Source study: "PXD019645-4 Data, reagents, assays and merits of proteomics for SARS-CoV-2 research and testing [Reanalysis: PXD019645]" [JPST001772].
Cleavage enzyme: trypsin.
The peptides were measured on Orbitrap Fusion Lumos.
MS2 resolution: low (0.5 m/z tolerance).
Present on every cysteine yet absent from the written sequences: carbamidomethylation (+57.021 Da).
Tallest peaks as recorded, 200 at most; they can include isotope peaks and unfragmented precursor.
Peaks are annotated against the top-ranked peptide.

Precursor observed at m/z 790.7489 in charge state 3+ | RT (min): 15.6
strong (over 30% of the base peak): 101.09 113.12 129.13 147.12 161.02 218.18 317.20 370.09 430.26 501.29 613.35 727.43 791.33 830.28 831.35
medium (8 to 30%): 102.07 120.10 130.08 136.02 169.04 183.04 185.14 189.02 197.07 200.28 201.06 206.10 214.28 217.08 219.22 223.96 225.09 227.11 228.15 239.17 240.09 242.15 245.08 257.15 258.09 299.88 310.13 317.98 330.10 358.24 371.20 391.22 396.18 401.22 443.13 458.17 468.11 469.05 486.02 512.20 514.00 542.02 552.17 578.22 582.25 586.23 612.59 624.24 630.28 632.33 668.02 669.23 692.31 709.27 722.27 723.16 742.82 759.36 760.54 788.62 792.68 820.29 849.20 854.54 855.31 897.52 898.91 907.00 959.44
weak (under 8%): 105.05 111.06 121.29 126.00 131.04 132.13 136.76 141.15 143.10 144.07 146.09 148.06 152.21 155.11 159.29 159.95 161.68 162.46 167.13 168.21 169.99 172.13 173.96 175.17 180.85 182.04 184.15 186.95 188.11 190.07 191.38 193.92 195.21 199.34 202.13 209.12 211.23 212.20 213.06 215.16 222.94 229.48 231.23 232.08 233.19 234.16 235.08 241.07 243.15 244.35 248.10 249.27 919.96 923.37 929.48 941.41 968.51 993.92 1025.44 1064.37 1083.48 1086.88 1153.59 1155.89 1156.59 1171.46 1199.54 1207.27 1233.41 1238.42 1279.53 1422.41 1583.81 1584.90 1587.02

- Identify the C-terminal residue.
  K (lysine).

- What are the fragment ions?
  y1 (147.12) | y2 (218.18) | y3 (317.20) | y4 (430.26) | y5 (501.29) | y6 (630.28) | y8 (830.28) | y14 (1583.81) | y15^2+ (849.20) | b2 (189.02) | b8^2+ (458.17) | b10 (1171.46) | b10^2+ (586.23) | y1-H2O (129.13) | y2-NH3 (201.06) | y6-NH3 (613.35) | b9-H2O (1025.44) | a2 (161.02) | y7 or a7 (759.36) | b8-H2O or y16-H2O^2+ (897.52)

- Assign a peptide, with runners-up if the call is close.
  GMQLEDLKQQLQQAEEALVAK
Confidence: 99%